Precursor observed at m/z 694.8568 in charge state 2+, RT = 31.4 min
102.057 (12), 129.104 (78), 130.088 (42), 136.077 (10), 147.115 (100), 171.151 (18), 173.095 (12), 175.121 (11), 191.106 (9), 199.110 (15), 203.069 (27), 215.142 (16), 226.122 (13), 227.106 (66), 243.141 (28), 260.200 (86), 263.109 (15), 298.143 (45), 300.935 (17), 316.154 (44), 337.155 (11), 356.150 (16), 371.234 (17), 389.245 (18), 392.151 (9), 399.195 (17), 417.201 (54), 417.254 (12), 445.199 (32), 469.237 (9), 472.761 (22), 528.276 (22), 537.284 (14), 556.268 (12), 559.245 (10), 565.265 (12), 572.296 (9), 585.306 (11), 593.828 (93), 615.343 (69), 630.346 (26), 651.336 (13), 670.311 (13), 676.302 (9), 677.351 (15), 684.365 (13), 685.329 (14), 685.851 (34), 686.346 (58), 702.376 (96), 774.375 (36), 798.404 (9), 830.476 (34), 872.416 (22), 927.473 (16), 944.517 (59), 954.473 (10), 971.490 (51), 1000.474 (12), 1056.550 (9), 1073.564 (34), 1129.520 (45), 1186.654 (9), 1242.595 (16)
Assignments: 147.115 = y1; 260.200 = y2; 389.245 = y3; 615.343 = y5; 702.376 = y6; 830.476 = y7; 944.517 = y8; 472.761 = y8^2; 1073.564 = y9; 537.284 = y9^2; 1186.654 = y10; 593.828 = y10^2; 651.336 = y11^2; 203.069 = b2; 316.154 = b3; 445.199 = b4; 559.245 = b5; 774.375 = b7; 1000.474 = b9; 1129.520 = b10; 565.265 = b10^2; 1242.595 = b11; 129.104 = y1-H2O; 130.088 = y1-NH3; 371.234 = y3-H2O; 684.365 = y6-H2O; 528.276 = y9-H2O^2; 298.143 = b3-H2O; 670.311 = b6-NH3; 417.201 = a4; 685.851 = precursor-H2O^2; 686.346 = precursor-NH3^2; 199.110 = int(PE-CO); 227.106 = int(PE); 356.150 = int(PEE); 469.237 = int(PEEI); 102.057 = imm. E
Top candidate: SDLENKSPEEIK
Chance of being right: 99%
Modifications: none | Molecular formula: C58H97N15O24 | Calculated mass: 1387.6831 Da | Precursor error: +11.5 ppm | Cleavages seen: 10 of 11 | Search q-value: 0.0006 | Taxon: Carnobacterium divergens | Stretches of unproven order: P8-E9

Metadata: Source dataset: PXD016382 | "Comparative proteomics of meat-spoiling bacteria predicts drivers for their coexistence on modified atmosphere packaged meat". The sample: material: bacterial cells; medium: meat simulation medium; time: exponential growth phase. Enzymatic digestion was performed using trypsin. Acquisition details: instrument Q Exactive HF-X, fragmentation HCD.